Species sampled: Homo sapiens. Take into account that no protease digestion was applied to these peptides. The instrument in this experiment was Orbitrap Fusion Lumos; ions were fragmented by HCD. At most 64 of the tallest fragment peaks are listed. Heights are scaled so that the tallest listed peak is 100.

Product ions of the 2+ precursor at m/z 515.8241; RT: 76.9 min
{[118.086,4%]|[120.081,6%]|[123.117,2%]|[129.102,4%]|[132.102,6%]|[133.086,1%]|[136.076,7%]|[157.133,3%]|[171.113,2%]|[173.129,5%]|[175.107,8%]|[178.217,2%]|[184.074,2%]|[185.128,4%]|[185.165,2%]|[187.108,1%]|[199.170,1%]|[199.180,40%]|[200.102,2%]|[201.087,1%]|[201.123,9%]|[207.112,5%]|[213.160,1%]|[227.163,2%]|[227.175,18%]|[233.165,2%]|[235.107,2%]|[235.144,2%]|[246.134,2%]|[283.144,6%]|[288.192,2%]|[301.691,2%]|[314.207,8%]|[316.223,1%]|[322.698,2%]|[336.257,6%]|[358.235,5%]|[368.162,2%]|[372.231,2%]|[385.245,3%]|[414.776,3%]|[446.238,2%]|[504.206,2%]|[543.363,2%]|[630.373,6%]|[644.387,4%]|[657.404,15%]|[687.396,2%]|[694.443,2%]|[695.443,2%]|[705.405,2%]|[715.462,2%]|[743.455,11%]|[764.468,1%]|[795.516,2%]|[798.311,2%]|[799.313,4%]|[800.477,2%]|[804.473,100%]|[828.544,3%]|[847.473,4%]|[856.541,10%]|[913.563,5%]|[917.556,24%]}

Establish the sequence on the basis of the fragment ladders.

Given a precursor m/z of 515.8241 and a charge of 2+, the neutral mass equals 1029.634 Da.

Reading the y ions from the C-terminus, with water plus a proton (19.018) as the start:
y1 118.086: +99.068 = V
y2 175.107: +57.021 = G
y3 288.192: +113.085 = L/I
y5 543.363: +255.171 = perhaps R + V (order unknown)
y6 657.404: +114.041 = N
y7 804.473: +147.069 = F
y8 917.556: +113.083 = L/I
What remains between the final y ion and the whole peptide (MH+)? 113.08 = L/I

b series, read from the N-terminus, beginning at a proton (1.007):
b2 227.175: +226.168 = a gap consistent with L/I + L/I
b 644.387: +417.212 = an unassigned stretch
b 743.455: +99.068 = V
b 856.541: +113.086 = L/I
b 913.563: +57.022 = G
From: last b ion; to: whole peptide (MH+ - H2O); difference: 99.07 = V

From b 644.387, y 543.363 and the neutral mass: 156.10 = R

ILFNRVLGV, calculated mass 1029.634 Da, is the peptide that was matched. The masses do not tell L from I, so that choice is not read from the ladders.

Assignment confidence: secure, 99%
Annotated peaks: 804.47 (y7), 199.18 (a2), 917.56 (y8), 227.18 (b2), 657.40 (y6), 743.46 (b6), 856.54 (b7), 175.11 (y2), 120.08 (imm. F), 913.56 (b8), 644.39 (b5), 118.09 (y1), 828.54 (a7), 288.19 (y3), 543.36 (y5), 715.46 (a6), 185.17 (internal VL-CO), 372.23 (b6(2+)), 322.70 (b5(2+)), 171.11 (internal LG), 213.16 (internal VL)